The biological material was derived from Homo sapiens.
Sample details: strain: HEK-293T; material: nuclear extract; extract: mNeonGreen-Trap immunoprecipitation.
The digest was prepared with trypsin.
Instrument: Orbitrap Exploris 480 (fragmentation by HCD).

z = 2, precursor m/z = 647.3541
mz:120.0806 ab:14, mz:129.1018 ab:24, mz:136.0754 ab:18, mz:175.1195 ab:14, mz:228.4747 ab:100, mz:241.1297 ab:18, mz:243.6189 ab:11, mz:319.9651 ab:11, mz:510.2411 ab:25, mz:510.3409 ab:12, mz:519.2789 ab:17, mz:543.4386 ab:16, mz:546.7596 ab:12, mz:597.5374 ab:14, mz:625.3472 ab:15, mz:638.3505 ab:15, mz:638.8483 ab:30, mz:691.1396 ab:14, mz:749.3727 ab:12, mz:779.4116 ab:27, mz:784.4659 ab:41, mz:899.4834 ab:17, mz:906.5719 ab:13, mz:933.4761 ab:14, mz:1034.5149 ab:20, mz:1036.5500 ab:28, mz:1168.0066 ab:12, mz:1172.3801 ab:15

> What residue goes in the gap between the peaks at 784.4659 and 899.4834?
gap=115.0175; residue=aspartate (D); residue mass=115.0269

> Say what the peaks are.
| m/z | ion |
|---|---|
| 175.1195 | y1 |
| 784.4659 | y8 |
| 899.4834 | y9 |
| 1036.5500 | y10 |
| 510.2411 | b4 |
| 779.4116 | b7 |
| 933.4761 | b9 |
| 241.1297 | b2-NH3 |
| 638.3505 | p-H2O++ |
| 638.8483 | p-NH3++ |

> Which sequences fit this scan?
1. TRHDVGLPGVSR (very high, 99%)

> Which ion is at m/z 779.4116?
m/z 779.4116 is identified as b7, representing the first 7 residues (TRHDVGL), charge 1+.

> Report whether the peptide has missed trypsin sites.
1, on the C-terminal side of R2.

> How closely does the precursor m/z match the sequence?
The m/z should be 647.3547 in theory, so the error is -1.0 ppm.

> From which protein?
Nucleolar protein 14 (NOP14, P78316), residues 48 to 59.